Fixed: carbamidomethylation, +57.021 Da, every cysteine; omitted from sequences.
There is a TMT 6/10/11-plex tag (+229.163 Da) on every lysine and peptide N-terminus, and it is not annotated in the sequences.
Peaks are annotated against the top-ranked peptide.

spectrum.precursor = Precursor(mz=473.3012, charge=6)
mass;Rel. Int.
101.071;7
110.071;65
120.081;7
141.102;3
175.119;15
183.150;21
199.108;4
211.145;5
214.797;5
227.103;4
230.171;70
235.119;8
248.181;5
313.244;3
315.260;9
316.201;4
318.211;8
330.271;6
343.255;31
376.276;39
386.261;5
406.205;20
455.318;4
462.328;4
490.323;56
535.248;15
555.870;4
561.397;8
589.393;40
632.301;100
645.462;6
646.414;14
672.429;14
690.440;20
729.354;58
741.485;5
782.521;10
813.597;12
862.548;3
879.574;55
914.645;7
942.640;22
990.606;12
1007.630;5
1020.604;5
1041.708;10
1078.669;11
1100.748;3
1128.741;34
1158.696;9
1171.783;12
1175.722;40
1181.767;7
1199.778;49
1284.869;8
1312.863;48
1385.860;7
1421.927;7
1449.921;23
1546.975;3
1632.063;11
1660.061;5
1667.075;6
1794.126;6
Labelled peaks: Q immonium (101.071) | H immonium (110.071) | y1 (175.119) | int PL-CO (183.150) | int PL (211.145) | whole tag (230.171) | int HP (235.119) | a1 (315.260) | b1 (343.255) | b6-H2O 2+ (555.870) | y3 (645.462) | y4 (782.521) | b3 (813.597) | y5-NH3 (862.548) | y5 (879.574) | a4 (914.645) | b4 (942.640) | y6-NH3 (990.606) | y6 (1007.630) | b5 (1041.708) | y7 (1078.669) | a6 (1100.748) | b6 (1128.741) | y8-NH3 (1158.696) | a7 (1171.783) | y8 (1175.722) | b7-H2O (1181.767) | b7 (1199.778) | a8 (1284.869) | b8 (1312.863) | y10 (1385.860) | a9 (1421.927) | b9 (1449.921) | b10 (1546.975) | a11 (1632.063) | b11 (1660.061)
Shortlist:
  LLKEVSALHPLPAQPHLKR - 0.99
PTMs: only the fixed ones
Chemical formula: C123[13C]12H227N32[15N]3O30
Monoisotopic mass: 2833.7627 Da
Intensity explained: 58%
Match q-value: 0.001
Protein: Probable inactive tRNA-specific adenosine deaminase-like protein 3 (ADAT3, Q96EY9)
Protein positions: 59-77
Taxon: Homo sapiens
Observed mass: 2833.764 Da

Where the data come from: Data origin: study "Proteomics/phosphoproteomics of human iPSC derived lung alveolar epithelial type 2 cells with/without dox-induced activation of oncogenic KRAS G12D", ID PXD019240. Sample: Homo sapiens. Recorded for this sample: strain: iPSC line with NKX2-1 GFP and SFTPC tdTomato reporters; material: iPSC-derived alveolar epithelial type 2 cells; genotype: doxycycline-inducible KRAS G12D in AAVS1; extract: whole proteome; tmt mix: doxycycline vs vehicle. Proteins were digested with trypsin. The mass spectrometer used for acquisition was Q Exactive HF-X. Charge deconvolution was applied to those fragments whose charge was readable.